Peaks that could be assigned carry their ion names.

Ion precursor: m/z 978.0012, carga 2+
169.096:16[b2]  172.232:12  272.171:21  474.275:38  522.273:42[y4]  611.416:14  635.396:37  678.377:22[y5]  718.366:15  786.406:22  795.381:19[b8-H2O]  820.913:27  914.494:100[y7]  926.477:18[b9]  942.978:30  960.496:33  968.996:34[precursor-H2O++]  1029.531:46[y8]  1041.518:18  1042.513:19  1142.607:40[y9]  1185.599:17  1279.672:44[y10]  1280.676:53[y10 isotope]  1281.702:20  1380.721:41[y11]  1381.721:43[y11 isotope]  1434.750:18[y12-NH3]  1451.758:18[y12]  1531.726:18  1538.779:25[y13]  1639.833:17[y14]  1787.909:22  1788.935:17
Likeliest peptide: APFTSATHLDHVRPMFK
Probability: 0.99
Mods: none
Calculated monoisotopic mass: 1953.9883 Da
Precursor error: -0.3 ppm
Share of listed intensity explained: 61%
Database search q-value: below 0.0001
Source protein: Brefeldin A-inhibited guanine nucleotide-exchange protein 2 (ARFGEF2, Q9Y6D5)
Protein positions: 879-895
Observed mass: 1953.988 Da
Residues the ladder does not order: A1-P2, H11-V12, P14-K17

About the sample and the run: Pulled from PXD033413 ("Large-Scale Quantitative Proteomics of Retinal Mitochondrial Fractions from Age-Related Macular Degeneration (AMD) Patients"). The sample is from Homo sapiens. The sample: material: retinal pigment epithelium, organelle-enriched fraction; clinical group: no AMD (Minnesota Grading System stage 1). For digestion, trypsin was used. Tandem mass spectra were obtained on Orbitrap Fusion Lumos.